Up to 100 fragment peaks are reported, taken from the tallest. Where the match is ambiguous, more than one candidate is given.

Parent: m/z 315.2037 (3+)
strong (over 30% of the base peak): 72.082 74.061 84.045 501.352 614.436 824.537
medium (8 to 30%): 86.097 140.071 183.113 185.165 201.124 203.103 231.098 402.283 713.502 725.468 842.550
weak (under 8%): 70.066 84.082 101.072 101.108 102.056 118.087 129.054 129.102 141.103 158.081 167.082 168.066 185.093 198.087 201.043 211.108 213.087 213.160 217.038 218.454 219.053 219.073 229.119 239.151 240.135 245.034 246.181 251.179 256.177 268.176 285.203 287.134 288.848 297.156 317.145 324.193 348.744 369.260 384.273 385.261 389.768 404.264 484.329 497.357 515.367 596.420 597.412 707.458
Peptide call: TEVLVRKV
P(correct): 99%
Could also be: none
Molecular formula: C42H78N12O12
Calculated mass: 942.5862 Da
Precursor mass error: +3.2 ppm
Intensity explained: 82%
Backbone bonds with an ion: 7 of 7
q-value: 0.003
Observed mass: 942.589 Da
Order not shown by the fragments: none
Identified fragments:
| m/z | ion |
|---|---|
| 72.082 | immonium V |
| 74.061 | a1 |
| 84.045 | immonium E-H2O |
| 84.082 | immonium K-NH3 |
| 86.097 | immonium L/I |
| 101.108 | immonium K |
| 102.056 | immonium E |
| 118.087 | y1 |
| 185.165 | int. VL-CO |
| 201.124 | int. EV-CO |
| 203.103 | a2 |
| 211.108 | int. EV-H2O |
| 213.087 | b2-H2O |
| 213.160 | int. VL |
| 229.119 | int. EV |
| 231.098 | b2 |
| 246.181 | y2 |
| 251.179 | y4++ |
| 256.177 | int. VR |
| 285.203 | int. RK |
| 348.744 | y6-NH3++ |
| 369.260 | int. LVR |
| 384.273 | y3-H2O |
| 385.261 | y3-NH3 |
| 402.283 | y3 |
| 484.329 | y4-NH3 |
| 497.357 | int. LVRK |
| 501.352 | y4 |
| 597.412 | y5-NH3 |
| 614.436 | y5 |
| 713.502 | y6 |
| 824.537 | y7-H2O |
| 842.550 | y7 |

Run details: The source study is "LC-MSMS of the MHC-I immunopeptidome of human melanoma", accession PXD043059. The sample analysed here came from Homo sapiens. Protease: none. Analysis was carried out on orbitrap.